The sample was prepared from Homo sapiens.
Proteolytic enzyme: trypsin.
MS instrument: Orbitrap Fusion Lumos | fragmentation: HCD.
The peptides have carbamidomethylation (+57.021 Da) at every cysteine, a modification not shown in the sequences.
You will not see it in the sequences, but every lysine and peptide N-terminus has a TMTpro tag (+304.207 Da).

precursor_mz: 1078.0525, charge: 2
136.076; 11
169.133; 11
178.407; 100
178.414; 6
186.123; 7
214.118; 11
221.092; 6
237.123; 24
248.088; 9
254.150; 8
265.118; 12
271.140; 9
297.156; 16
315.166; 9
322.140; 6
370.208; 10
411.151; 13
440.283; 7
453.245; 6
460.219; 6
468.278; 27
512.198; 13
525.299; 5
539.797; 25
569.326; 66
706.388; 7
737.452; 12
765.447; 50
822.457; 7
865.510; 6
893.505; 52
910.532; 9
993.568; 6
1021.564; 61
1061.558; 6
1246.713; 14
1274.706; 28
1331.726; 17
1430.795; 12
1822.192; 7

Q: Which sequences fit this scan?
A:
#1 YTPVQQGPVGVNVTYGGD	confident, 99%

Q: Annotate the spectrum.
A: y3 at 248.088, y4 at 411.151, y5 at 512.198, b1 at 468.278, b2 at 569.326, b4 at 765.447, b5 at 893.505, b6 at 1021.564, b9 at 1274.706, b10 at 1331.726, b11 at 1430.795, b7-NH3 at 1061.558, a1 at 440.283, a4 at 737.452, a5 at 865.510, a6 at 993.568, a9 at 1246.713, internal VN-CO at 186.123, internal VN at 214.118, internal YG at 221.092, internal TY-CO at 237.123, internal GPV at 254.150, internal TY at 265.118, internal GVN at 271.140, internal NVT-H2O at 297.156, internal NVT at 315.166, internal TYG at 322.140, internal VGVN at 370.208, internal PVQQ at 453.245, imm Y at 136.076

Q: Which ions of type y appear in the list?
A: y3, y4 and y5.